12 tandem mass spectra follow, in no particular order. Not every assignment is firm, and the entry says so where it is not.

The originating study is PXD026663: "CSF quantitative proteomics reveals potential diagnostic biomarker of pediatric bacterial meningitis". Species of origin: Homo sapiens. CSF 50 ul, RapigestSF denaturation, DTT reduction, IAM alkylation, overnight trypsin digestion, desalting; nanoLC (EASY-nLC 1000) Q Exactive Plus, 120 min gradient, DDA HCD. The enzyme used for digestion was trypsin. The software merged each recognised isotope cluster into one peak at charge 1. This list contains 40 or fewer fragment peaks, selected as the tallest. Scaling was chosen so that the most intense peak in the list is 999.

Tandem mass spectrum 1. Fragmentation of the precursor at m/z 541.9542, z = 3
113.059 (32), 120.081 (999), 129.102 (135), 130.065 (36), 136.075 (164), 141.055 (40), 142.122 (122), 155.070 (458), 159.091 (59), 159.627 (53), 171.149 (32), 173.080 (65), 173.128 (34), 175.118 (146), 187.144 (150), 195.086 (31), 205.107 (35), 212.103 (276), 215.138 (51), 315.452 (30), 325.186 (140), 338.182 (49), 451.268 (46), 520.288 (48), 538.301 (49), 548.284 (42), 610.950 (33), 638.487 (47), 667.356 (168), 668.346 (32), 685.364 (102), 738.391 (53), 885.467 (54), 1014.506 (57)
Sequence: none found

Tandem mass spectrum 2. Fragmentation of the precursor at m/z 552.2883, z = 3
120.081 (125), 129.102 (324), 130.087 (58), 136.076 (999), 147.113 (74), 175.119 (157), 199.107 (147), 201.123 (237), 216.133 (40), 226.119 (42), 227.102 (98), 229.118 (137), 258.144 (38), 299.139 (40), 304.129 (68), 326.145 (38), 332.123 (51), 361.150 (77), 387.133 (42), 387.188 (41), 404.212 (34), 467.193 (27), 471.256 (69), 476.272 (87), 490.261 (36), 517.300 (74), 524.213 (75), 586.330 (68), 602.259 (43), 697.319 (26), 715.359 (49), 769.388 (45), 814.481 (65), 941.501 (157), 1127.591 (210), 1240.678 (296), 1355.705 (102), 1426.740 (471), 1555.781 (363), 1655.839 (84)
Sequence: none found

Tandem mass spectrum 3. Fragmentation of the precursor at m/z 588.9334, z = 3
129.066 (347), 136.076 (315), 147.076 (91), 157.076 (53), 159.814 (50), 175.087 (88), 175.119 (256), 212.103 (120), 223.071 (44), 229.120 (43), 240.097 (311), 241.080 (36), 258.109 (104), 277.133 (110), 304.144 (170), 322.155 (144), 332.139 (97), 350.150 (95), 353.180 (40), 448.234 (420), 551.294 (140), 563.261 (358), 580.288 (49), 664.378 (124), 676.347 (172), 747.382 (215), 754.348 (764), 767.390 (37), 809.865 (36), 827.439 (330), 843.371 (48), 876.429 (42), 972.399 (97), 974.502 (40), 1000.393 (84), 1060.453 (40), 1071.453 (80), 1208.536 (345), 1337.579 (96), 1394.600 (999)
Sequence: EQLGEFYEALDC(cam)LR with a sodium ion in place of a proton (+21.982 Da) (unlocalised) - 90%
Fragment annotation:
- 136.076: immonium Y
- 175.119: y1
- 229.120: internal LD
- 240.097: b2-H2O
- 241.080: b2-NH3
- 258.109: b2
- 353.180: b3-H2O
- 448.234: y3
- 563.261: y4
- 676.347: y5
- 747.382: y6
- 754.348: y12²⁺
- 809.865: y13-NH3²⁺
- 876.429: y7
- 1000.393: b8-H2O
- 1337.579: y10
- 1394.600: y11

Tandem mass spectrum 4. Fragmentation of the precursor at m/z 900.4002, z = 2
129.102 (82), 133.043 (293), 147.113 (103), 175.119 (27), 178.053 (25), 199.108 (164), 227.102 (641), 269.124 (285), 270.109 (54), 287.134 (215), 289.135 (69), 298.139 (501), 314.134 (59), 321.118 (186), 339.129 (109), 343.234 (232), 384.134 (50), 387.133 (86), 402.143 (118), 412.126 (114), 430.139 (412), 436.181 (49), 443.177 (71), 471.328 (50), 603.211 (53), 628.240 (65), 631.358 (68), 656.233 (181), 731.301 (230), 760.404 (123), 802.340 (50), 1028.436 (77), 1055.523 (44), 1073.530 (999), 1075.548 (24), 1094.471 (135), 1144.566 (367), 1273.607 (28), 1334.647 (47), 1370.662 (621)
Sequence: (pyro)-EGTC(cam)PEAPTDEC(cam)KPVK - 75%
Fragment annotation:
- 129.102: y1-H2O
- 133.043: immonium C(cam)
- 147.113: y1
- 199.108: internal PT
- 227.102: internal PE
- 270.109: b3
- 289.135: internal C(cam)K
- 298.139: internal PEA
- 314.134: internal PTD
- 343.234: y3
- 387.133: internal C(cam)PE
- 402.143: a4
- 412.126: b4-H2O
- 430.139: b4
- 443.177: internal PTDE
- 471.328: y4
- 603.211: internal PTDEC(cam)
- 628.240: a6
- 631.358: y5
- 656.233: b6
- 731.301: internal PTDEC(cam)K
- 760.404: y6
- 1055.523: y9-H2O
- 1073.530: y9
- 1144.566: y10
- 1273.607: y11
- 1370.662: y12

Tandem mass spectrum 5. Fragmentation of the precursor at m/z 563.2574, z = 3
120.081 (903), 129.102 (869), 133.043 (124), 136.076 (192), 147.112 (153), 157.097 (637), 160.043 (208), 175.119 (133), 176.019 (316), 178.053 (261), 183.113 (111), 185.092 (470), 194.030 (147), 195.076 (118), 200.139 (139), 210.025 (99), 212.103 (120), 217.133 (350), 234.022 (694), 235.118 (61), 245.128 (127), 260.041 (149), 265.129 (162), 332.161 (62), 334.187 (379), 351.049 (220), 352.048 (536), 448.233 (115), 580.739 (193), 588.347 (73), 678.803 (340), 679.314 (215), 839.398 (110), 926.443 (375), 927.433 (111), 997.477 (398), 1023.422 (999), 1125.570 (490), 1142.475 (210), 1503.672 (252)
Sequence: SPFPVHPGTAEC(cam)C(cam)TK - 85%
Elemental formula: C72H110N20O23S2
Error: +0.6 ppm
Residues whose order the peaks leave open: S1-P2, P4-V5, P7-T14
Fragment annotation:
- 120.081: immonium F
- 129.102: y1-H2O
- 133.043: immonium C(cam)
- 147.112: y1
- 157.097: a2
- 185.092: b2
- 332.161: b3
- 334.187: internal PVH
- 580.739: y10²⁺
- 678.803: y12²⁺
- 1023.422: y9
- 1142.475: y10-H2O
- 1503.672: y13

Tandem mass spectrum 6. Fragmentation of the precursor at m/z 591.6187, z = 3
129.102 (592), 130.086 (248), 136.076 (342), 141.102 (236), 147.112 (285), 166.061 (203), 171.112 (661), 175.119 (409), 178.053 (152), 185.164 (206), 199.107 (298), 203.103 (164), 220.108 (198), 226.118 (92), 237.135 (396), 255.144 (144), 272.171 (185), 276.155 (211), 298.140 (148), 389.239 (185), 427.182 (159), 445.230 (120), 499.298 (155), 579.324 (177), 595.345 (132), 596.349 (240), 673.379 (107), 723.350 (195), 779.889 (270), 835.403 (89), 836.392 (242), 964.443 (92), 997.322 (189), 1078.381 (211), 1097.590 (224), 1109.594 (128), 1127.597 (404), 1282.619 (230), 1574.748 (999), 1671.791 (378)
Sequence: TPPAEELAEPQAAGGGQK and a sodium ion in place of a proton (+21.982 Da), position not fixed by the fragments - 30%
Fragment annotation:
- 129.102: y1-H2O
- 130.086: y1-NH3
- 147.112: y1
- 171.112: a2
- 199.107: b2
- 298.140: internal PAE
- 427.182: internal PAEE
- 836.392: y17²⁺
- 964.443: y10
- 1574.748: y16
- 1671.791: y17

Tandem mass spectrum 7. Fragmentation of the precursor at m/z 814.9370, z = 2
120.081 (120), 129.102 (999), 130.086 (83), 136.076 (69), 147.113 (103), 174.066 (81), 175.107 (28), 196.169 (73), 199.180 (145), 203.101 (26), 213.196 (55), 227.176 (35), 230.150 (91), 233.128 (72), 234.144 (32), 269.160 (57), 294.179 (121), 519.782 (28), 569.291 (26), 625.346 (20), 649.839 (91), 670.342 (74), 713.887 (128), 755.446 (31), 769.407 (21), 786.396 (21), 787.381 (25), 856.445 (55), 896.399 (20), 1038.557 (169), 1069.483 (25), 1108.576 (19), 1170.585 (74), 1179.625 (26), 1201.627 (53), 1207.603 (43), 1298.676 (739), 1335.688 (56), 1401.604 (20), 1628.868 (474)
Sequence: TTKPYPADIVVQFK + a sodium ion in place of a proton (+21.982 Da) (site open) - 90%
Fragment annotation:
- 120.081: immonium F
- 129.102: y1-H2O
- 130.086: y1-NH3
- 136.076: immonium Y
- 147.113: y1
- 175.107: a2
- 203.101: b2
- 230.150: internal TK
- 294.179: y2
- 519.782: y9²⁺
- 649.839: y11²⁺
- 713.887: y12²⁺
- 896.399: b8
- 1038.557: y9
- 1108.576: b10
- 1201.627: y10
- 1298.676: y11
- 1335.688: b12
- 1628.868: prec

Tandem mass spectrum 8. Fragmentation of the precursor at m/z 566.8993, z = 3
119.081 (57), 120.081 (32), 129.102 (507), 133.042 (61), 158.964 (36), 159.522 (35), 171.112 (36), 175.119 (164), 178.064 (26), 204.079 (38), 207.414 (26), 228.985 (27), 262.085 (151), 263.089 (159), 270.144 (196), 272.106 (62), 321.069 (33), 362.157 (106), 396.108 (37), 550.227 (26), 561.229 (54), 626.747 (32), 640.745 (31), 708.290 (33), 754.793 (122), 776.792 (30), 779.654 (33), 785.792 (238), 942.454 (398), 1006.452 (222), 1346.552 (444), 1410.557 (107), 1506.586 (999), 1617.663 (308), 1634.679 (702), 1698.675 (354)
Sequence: KC(cam)C(cam)EDGMRENPM(ox)R - 25%; KC(cam)C(cam)EDGMRENP(ox)MR - 10%
Fragment annotation under the best match:
- 133.042: immonium C(cam)
- 175.119: y1
- 272.106: b2-NH3
- 561.229: prec-NH3³⁺
- 640.745: b10²⁺
- 776.792: y12-H2O²⁺
- 785.792: y12²⁺
- 942.454: y8-CH4SO
- 1006.452: y8
- 1346.552: y11-CH4SO
- 1410.557: y11
- 1506.586: y12-CH4SO
- 1698.675: prec

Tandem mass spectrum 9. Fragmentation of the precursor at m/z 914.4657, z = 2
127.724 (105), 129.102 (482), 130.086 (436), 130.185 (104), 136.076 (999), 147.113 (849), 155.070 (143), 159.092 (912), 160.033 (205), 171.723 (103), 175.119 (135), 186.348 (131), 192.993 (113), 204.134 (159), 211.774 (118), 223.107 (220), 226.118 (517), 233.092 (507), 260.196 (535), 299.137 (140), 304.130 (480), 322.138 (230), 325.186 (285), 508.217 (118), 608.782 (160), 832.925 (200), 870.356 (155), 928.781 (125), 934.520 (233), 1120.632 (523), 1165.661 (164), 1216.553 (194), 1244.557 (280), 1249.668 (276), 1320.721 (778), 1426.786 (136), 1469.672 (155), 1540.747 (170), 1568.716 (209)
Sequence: no confident match

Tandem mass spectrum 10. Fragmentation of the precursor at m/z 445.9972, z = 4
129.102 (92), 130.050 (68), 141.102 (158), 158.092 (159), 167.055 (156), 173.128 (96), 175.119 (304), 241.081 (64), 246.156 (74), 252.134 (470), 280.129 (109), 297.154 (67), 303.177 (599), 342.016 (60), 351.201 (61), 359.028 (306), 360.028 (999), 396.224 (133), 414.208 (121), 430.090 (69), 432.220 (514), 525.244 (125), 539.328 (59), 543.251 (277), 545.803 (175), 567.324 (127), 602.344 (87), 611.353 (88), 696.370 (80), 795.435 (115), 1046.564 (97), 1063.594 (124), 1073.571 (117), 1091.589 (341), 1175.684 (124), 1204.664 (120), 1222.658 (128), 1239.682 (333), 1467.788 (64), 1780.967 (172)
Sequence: QK(cam)VEPLRAELQEGAR - 45%; (cam)-QKVEPLRAELQEGAR - 25%
Fragment annotation under the best match:
- 158.092: y1-NH3
- 175.119: y1
- 246.156: y2
- 297.154: b2-NH3
- 303.177: y3
- 396.224: b3-NH3
- 414.208: y4-H2O
- 432.220: y4
- 543.251: y5-NH3
- 545.803: b9-H2O²⁺
- 567.324: internal PLRAE
- 602.344: b10-H2O²⁺
- 611.353: b10²⁺
- 1091.589: b9-NH3
- 1204.664: b10-NH3
- 1222.658: y11-NH3
- 1239.682: y11
- 1467.788: y13
- 1780.967: prec

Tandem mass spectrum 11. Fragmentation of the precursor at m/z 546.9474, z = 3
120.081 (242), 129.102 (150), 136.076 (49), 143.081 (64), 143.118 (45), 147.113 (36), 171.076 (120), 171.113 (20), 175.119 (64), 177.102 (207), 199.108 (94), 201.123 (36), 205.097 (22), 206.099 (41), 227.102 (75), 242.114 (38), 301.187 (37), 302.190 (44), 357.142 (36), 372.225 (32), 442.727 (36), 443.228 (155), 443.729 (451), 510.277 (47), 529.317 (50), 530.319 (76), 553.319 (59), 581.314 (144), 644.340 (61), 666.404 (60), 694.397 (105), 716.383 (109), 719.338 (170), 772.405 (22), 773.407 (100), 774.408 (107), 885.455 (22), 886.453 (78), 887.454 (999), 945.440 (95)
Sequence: GARPQALPEPMQESK - 85%
Elemental formula: C69H115N21O23S
Error: +0.5 ppm
Residues whose order the peaks leave open: G1-Q5, P8-E9, P10-S14
Fragment annotation:
- 129.102: y1-H2O
- 147.113: y1
- 510.277: b5
- 553.319: a6
- 581.314: b6
- 666.404: a7
- 694.397: b7
- 719.338: y6
- 945.440: y8

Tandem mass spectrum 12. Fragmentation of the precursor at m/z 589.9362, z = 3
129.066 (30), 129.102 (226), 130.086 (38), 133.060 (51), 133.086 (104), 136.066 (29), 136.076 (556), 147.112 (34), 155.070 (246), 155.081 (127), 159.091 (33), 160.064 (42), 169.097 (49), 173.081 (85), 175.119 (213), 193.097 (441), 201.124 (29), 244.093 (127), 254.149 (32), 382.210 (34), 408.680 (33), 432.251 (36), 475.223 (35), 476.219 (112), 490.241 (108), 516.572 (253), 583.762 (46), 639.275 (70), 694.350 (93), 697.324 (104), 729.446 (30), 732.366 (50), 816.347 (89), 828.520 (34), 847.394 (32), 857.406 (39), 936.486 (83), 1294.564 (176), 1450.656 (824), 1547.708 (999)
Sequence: GYPGVQAPEDLEWER + a sodium ion in place of a proton (+21.982 Da) (site open) - 90%
Fragment annotation:
- 136.076: immonium Y
- 155.081: internal PG
- 159.091: immonium W
- 169.097: internal AP
- 175.119: y1
- 193.097: a2
- 254.149: internal PGV
- 382.210: internal PGVQ
- 490.241: y3
- 516.572: y13³⁺
- 583.762: y9²⁺
- 639.275: y10-NH3²⁺
- 697.324: y11²⁺
- 732.366: y5
- 847.394: y6
- 1294.564: y10
- 1450.656: y12
- 1547.708: y13